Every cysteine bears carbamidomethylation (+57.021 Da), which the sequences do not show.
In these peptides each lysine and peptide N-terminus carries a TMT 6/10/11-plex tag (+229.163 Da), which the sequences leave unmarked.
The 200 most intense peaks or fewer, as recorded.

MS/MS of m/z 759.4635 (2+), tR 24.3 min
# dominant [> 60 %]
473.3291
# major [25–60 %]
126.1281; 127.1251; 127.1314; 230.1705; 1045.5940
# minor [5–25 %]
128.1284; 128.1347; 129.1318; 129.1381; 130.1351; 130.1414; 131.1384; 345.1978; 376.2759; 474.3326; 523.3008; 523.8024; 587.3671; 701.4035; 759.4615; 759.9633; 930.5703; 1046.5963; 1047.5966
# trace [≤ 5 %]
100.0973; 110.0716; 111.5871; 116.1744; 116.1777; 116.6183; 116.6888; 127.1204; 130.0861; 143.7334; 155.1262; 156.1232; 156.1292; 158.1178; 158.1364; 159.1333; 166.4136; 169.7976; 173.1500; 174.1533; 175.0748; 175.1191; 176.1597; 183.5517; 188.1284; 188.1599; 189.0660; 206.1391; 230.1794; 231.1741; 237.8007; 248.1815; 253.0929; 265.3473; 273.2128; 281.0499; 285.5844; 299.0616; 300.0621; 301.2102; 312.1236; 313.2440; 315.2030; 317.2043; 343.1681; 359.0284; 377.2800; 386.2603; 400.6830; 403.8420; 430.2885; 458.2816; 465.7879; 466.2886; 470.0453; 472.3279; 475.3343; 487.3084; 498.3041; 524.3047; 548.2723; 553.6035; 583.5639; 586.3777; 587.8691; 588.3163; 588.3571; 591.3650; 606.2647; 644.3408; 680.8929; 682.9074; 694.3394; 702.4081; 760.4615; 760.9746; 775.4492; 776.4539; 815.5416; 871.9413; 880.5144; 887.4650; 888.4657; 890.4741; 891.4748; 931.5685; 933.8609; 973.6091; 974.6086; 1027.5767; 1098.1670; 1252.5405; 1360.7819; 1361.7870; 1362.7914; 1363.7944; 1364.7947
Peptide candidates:
- N(+0.98)IKDDPK (99%)
Modified residues: deamidation on N1
Precursor mass error: +3.6 ppm
Taxon: Mus musculus
Order not fixed by the main ion series: none
Assignments: 126.13 (reporter), 127.12 (reporter), 127.13 (reporter), 127.13 (reporter), 128.13 (reporter), 128.13 (reporter), 129.13 (reporter), 129.14 (reporter), 130.14 (reporter), 130.14 (reporter), 131.14 (reporter), 230.17 (intact tag), 231.17 (intact tag+i), 317.20 (a1), 345.20 (b1), 376.28 (y1), 377.28 (y1+i), 430.29 (a2), 458.28 (b2), 465.79 (b4^2), 466.29 (b4^2+i), 473.33 (y2), 474.33 (y2+i), 475.33 (y2+2i), 523.30 (b5^2), 523.80 (b5^2+i), 524.30 (b5^2+2i), 586.38 (internal-IKD), 587.37 (y6^2), 587.87 (y6^2+i), 588.32 (internal-KDD), 588.36 (y3), 701.40 (internal-IKDD), 702.41 (internal-IKDD+i), 759.46 (prec^2), 759.96 (prec^2+i), 760.46 (prec^2+2i), 815.54 (b3), 930.57 (b4), 931.57 (b4+i), 1027.58 (b5-H2O), 1045.59 (b5), 1046.60 (b5+i), 1047.60 (b5+2i)

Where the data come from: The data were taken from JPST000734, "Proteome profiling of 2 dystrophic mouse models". The sample was obtained from Mus musculus. Sample details: strain: C57BL/6 background; material: tibialis anterior muscle; health: mixed: healthy and Duchenne muscular dystrophy models; time: 80 weeks of age; multiplexed genotypes: wild type, mdx, mdx52 (3 mice each); fraction: IEF fraction 44. The digestion used trypsin. Instrument: Q Exactive, HCD.